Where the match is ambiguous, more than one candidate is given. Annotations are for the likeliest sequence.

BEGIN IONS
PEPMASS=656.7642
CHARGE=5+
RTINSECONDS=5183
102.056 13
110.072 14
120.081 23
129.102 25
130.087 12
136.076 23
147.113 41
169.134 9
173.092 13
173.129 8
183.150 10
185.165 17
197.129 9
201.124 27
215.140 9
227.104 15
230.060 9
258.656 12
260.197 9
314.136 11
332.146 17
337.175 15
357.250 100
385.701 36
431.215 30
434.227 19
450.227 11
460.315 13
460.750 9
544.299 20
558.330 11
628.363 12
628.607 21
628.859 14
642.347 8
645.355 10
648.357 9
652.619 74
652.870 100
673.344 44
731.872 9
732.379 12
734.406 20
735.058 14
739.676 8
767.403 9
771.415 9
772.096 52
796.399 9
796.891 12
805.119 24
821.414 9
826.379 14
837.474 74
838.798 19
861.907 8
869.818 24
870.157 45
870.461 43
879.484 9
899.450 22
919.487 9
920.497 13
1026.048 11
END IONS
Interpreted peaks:
147.11  y1 +K
260.20  y2 +L
460.32  y4 +IS
734.41  y19³⁺
772.10  y20³⁺ +I
805.12  y21³⁺ +V
837.47  y22³⁺ +P
869.82  y23³⁺ +P
332.15  b3 +GHH
431.22  b4 +V
544.30  b5 +L
673.34  b6 +E
337.18  b6²⁺
385.70  b7²⁺ +P
434.23  b8²⁺ +P
645.36  b17³⁺
129.10  y1-H2O
130.09  y1-NH3
870.46  y8-H2O
314.14  b3-H2O
169.13  int(PV-CO)
173.13  int(IS-CO)
197.13  int(PV)
201.12  int(IS)
215.14  int(IT)
227.10  int(EP)
102.06  immonium E
110.07  immonium H
120.08  immonium F
870.16  y23³⁺ 13C
Candidate peptides:
1) GHHVLEPPVITEQSPRRLVVFPTDDISLK [90%]
Molecular formula: C148H239N41O43 | Cleavages seen: 12 of 28 | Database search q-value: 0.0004 | Neutral mass: 3278.785 Da

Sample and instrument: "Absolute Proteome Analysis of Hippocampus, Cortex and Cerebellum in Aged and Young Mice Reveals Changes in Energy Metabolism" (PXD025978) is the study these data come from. Species of origin: Mus musculus. Conditions of this sample: strain: C57BL/10J; extract: SDS lysate, MED FASP LysC and trypsin digest. Cleavage enzyme: trypsin. The measurements used Q Exactive HF as the mass spectrometer and HCD for fragmentation.